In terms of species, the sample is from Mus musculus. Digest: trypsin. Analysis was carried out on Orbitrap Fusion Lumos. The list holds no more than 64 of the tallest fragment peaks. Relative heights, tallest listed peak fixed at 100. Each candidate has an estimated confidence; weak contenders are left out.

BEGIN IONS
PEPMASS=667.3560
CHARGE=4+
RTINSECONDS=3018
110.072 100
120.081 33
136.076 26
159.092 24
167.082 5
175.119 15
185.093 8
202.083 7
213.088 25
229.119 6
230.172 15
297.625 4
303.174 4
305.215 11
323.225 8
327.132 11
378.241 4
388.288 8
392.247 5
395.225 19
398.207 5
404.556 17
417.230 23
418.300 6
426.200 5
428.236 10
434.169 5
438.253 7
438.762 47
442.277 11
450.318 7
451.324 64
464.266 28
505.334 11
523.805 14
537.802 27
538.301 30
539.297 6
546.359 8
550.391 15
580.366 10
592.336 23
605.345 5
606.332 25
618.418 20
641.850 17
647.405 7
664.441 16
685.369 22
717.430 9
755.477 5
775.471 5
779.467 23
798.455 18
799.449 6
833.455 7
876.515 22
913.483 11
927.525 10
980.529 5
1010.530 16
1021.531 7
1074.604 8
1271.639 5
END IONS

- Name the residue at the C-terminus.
  The residue is arginine (R).

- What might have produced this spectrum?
  [+304.2071]-SLLHGDFHALSSSPDLFSYIR (near certain)

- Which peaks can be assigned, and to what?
  110.072 [Imm-H]; 120.081 [Imm-F]; 136.076 [Imm-Y]; 167.082 [int SP-18]; 175.119 [y1]; 185.093 [int SP]; 213.088 [int PD]; 229.119 [int DL]; 305.215 [whole tag]; 378.241 [b4^2]; 392.247 [b1]; 404.556 [b8^3]; 428.236 [b9^3]; 464.266 [b6^2]; 505.334 [b2]; 537.802 [b7^2]; 538.301 [y4]; 606.332 [b8^2]; 618.418 [b3]; 641.850 [b9^2]; 685.369 [y5]; 755.477 [b4]; 798.455 [y6]; 913.483 [y7]; 927.525 [b6]; 1010.530 [y8]; 1074.604 [b7]; 1271.639 [y11]